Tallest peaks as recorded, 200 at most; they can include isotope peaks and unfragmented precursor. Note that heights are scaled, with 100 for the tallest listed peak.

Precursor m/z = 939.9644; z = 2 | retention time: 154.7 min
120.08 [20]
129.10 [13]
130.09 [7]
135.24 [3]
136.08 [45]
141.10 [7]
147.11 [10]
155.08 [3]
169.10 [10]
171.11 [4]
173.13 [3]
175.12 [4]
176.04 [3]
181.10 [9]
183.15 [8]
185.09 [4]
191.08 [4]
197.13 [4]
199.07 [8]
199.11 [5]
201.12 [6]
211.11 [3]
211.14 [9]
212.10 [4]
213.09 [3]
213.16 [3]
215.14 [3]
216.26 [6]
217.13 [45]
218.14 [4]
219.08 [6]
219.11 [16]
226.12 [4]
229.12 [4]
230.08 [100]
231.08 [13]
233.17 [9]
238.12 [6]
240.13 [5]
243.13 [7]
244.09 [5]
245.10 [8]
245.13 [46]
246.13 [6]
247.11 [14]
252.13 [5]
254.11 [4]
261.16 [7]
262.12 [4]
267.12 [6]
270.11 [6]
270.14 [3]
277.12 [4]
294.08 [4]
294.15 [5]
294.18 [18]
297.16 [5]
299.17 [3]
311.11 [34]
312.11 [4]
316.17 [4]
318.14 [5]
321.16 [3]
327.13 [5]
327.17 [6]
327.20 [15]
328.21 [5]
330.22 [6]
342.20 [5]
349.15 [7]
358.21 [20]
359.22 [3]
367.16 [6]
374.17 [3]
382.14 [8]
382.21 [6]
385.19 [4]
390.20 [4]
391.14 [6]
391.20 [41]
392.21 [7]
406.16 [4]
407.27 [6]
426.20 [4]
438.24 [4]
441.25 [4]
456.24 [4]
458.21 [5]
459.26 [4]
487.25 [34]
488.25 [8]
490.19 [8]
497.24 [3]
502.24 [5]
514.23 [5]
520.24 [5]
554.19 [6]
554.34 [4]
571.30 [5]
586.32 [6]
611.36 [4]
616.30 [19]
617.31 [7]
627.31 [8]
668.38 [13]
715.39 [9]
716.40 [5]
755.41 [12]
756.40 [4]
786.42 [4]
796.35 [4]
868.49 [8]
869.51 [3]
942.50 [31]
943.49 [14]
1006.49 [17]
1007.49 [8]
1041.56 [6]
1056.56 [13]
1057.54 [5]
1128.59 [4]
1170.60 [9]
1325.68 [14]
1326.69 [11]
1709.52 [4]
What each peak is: 147.11 y1, 294.15 y2, 391.20 y3, 520.24 y4, 796.35 y6, 1006.49 y8, 129.10 y1-H2O, 130.09 y1-NH3, 277.12 y2-NH3, 327.20 y3-CH4SO, 456.24 y4-CH4SO, 502.24 y4-H2O, 942.50 y8-CH4SO, 1041.56 y9-CH4SO, 1170.60 y10-CH4SO, 199.07 b2-H2O, 270.11 b3-H2O, 367.16 b4-H2O, 514.23 b5-H2O, 627.31 b6-H2O, 120.08 imm. F, 328.21 y3-CH4SO 13C, 392.21 y3 13C, 1007.49 y8 13C
Top candidate: ESAPFIEVPLFEEPM[+15.9949]K, 0.90
Mods: oxidation on M15
Molecular formula: C87H131N17O27S
Calculated mass: 1877.9121 Da
Mass error: +1.1 ppm
Share of listed intensity explained: 22%
Bonds covered: 6 of 15
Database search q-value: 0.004
Organism: Proteus mirabilis
Further peaks fit a co-eluting peptide: YM[+15.9949]AGDPTAGMLSGGFLFK/2 at m/z 939.94, with 294.18 y2, 311.11 b2, 382.14 b3, 407.27 y3, 554.19 b5, 554.34 y4, 668.38 y6, 755.41 y7, 868.49 y8, 1056.56 y10

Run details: Organisms in this study: Candida albicans and Proteus mirabilis HI4320. Conditions of this sample: strain: HI4320; medium: KBM cell culture medium; treatment: none (unconditioned medium); time: 5 h. Digestion enzyme: trypsin. Source instrument: Q Exactive HF.